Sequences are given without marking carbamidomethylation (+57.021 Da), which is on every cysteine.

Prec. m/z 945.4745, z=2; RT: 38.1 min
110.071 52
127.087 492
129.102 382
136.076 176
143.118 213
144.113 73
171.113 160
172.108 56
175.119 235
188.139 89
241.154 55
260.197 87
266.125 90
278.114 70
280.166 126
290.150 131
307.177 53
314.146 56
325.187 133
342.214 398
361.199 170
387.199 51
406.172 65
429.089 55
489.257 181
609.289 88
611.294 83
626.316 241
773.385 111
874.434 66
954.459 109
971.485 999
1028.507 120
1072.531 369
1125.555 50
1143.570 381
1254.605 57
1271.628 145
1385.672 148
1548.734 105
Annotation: 175.119 y1, 361.199 y2, 489.257 y3, 626.316 y4, 773.385 y5, 874.434 y6, 971.485 y7, 1072.531 y8, 1143.570 y9, 1271.628 y10, 1385.672 y11, 1548.734 y12, 342.214 b3, 609.289 y4-NH3, 954.459 y7-NH3, 1125.555 y9-H2O, 1254.605 y10-NH3, 325.187 b3-NH3, 266.125 int(HQ), 278.114 int(YN), 314.146 int(NQA), 406.172 int(YNQ), 611.294 int(PTFHQ), 110.071 Imm-H, 136.076 Imm-Y
Best match: (+43.01)-GLKYNQATPTFHQWR
Conf.: probable
Not ruled out: GLK(+43.01)YNQATPTFHQWR (outside chance)
Positional isomers that this scan does not fully resolve.
Molecular formula: C86H124N26O23; Calculated mass: 1888.9333 Da; Error: +0.6 ppm; Share of listed intensity explained: 68%; Bond coverage: 12 of 14; Protein: Ena/VASP-like protein (EVL, Q9UI08); Species: Homo sapiens; Neutral mass: 1888.934 Da

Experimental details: The sample was prepared from Homo sapiens. Sample conditions: clinical group: histologically normal; time: adult; material: CD4+ T cells; extract: SDS-PAGE gel protein fractionation; method: gel fractionation, LTQ Orbitrap Velos; fraction: 27. The digesting enzyme was trypsin. The fragmentation method was HCD.